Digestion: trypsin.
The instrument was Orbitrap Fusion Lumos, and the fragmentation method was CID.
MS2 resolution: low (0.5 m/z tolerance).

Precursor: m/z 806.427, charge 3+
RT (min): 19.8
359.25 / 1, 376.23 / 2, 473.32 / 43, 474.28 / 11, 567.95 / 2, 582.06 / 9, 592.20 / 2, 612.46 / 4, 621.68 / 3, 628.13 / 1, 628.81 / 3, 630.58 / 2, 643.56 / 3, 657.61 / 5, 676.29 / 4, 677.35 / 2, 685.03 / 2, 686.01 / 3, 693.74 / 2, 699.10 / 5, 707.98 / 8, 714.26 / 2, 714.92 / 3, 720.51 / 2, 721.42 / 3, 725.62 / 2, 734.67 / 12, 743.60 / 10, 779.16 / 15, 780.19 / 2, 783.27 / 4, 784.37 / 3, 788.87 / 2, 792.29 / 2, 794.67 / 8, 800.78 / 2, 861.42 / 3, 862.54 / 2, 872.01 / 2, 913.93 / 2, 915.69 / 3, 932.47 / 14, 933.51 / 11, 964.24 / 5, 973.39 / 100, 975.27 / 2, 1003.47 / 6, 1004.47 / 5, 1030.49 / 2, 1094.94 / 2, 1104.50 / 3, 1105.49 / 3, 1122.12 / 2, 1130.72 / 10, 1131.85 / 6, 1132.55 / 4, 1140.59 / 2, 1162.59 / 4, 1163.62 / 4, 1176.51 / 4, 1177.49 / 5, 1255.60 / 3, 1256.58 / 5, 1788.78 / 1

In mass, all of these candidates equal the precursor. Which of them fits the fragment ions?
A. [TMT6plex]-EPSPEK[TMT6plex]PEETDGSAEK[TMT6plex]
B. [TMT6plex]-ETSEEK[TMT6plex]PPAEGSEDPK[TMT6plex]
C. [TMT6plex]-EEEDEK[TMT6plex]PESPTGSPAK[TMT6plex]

The answer is [TMT6plex]-ETSEEK[TMT6plex]PPAEGSEDPK[TMT6plex], option B. The matched b and y ions number 7 for A, 15 for B and 6 for C.

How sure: confident
Ions assigned: 376.23 [y1+], 473.32 [y2+], 474.28 [y2+ 13C], 582.06 [b6++], 630.58 [b7++], 676.29 [b4+], 677.35 [b4+ 13C], 779.16 [b10++], 861.42 [y6+], 915.69 [b13++], 973.39 [b14++], 1140.59 [y9-H2O+], 1162.59 [b6+], 1163.62 [b6+ 13C], 1255.60 [y10+]